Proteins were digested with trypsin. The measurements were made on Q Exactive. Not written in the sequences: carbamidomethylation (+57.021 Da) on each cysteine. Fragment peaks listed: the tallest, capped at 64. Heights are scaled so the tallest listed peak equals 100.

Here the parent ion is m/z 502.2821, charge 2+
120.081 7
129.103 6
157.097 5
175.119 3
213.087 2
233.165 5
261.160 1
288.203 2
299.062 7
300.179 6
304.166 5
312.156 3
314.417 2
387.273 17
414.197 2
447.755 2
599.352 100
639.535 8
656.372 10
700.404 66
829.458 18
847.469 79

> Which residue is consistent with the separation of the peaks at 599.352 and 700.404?
Observed difference: 101.052. Matching residue: threonine (T). Residue mass: 101.048.

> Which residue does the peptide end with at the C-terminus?
Arginine, written R.

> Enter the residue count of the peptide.
8 residues long.

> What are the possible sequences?
1. [Carbamyl]-LFTPDVIR [85%]

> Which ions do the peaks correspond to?
120.081	F immonium
129.103	a(1)
157.097	b(1)
175.119	y(1)
213.087	int(PD)
288.203	y(2)
300.179	y(5)++
304.166	b(2)
312.156	int(PDV)
387.273	y(3)
599.352	y(5)
700.404	y(6)
847.469	y(7)